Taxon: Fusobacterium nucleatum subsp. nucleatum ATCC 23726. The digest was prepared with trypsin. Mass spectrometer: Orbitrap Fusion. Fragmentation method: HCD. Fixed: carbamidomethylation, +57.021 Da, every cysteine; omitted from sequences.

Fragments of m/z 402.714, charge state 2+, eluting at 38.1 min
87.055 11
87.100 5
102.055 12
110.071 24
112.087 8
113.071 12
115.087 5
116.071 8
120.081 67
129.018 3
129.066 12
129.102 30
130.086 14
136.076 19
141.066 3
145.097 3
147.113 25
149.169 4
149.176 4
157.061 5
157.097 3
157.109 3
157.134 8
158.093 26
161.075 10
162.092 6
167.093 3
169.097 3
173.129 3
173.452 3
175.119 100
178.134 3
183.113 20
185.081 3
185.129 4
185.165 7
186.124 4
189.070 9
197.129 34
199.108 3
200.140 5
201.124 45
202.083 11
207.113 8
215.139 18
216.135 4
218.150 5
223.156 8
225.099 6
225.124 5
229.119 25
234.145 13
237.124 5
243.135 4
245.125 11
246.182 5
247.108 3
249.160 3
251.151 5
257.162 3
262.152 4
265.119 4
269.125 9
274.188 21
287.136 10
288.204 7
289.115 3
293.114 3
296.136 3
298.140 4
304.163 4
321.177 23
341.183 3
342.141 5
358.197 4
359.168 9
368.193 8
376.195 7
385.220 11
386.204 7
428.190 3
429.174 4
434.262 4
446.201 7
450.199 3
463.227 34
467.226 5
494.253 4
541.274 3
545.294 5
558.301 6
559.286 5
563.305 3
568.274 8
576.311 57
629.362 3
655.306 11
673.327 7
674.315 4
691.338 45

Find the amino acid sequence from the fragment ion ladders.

In neutral form, the 2+ precursor at m/z 402.714 has a mass of 803.413 Da.

y series, C-terminal end first, starting from the mass of water plus a proton (19.018):
y1 175.119: +156.101 = R
y2 262.152: +87.033 = S
y3 376.195: +114.043 = N
y4 463.227: +87.032 = S
y5 576.311: +113.084 = L/I
y6 691.338: +115.027 = D
Last y ion to MH+: 113.08 = L/I

The spectrum matches IDLSNSR, whose calculated mass is 803.414 Da. Telling L from I takes more than these masses.

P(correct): 99%
Identified fragments: {"87.055": "immonium N", "112.087": "immonium R-NH3", "157.109": "y(1)-H2O", "158.093": "y(1)-NH3", "175.119": "y(1)", "201.124": "a(2)", "229.119": "b(2)", "245.125": "y(2)-NH3", "262.152": "y(2)", "289.115": "internal-SNS", "359.168": "y(3)-NH3", "376.195": "y(3)", "446.201": "y(4)-NH3", "463.227": "y(4)", "558.301": "y(5)-H2O", "559.286": "y(5)-NH3", "576.311": "y(5)", "673.327": "y(6)-H2O", "674.315": "y(6)-NH3", "691.338": "y(6)"}